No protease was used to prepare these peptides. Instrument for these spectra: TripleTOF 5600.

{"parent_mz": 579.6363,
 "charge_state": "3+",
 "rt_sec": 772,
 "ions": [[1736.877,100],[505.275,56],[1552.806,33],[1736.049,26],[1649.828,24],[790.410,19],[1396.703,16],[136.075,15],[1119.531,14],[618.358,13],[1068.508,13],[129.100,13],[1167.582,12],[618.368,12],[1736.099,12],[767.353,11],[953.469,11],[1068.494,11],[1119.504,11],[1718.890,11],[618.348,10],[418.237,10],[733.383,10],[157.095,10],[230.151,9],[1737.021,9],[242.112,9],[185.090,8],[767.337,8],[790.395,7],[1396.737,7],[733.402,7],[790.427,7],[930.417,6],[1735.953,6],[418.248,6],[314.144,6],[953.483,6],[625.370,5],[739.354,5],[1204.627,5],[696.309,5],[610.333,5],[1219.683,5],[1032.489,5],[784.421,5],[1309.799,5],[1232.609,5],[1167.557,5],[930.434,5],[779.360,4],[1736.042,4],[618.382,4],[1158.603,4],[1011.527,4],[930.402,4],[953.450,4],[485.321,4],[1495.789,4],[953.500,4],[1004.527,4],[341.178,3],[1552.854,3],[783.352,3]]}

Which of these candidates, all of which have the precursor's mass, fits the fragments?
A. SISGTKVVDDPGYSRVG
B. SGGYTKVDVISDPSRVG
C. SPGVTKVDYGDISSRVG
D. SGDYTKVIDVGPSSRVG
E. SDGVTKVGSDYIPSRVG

Answer: C (SPGVTKVDYGDISSRVG). Matching the b and y ions to the spectrum gives 2 for A, 2 for B, 19 for C, 4 for D and 2 for E.

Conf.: confident
Marked peaks:
418.237: y4
505.275: y5
618.358: y6
733.383: y7
790.410: y8
953.469: y9
1068.494: y10
1167.557: y11
1396.703: y13
1495.789: y14
1552.806: y15
1649.828: y16
185.090: b2
242.112: b3
341.178: b4
784.421: b8
1004.527: b10
1119.531: b11
1232.609: b12
930.434: b9-NH3
157.095: a2
1204.627: a12
1736.877: precursor
230.151: int. TK
136.075: imm(Y)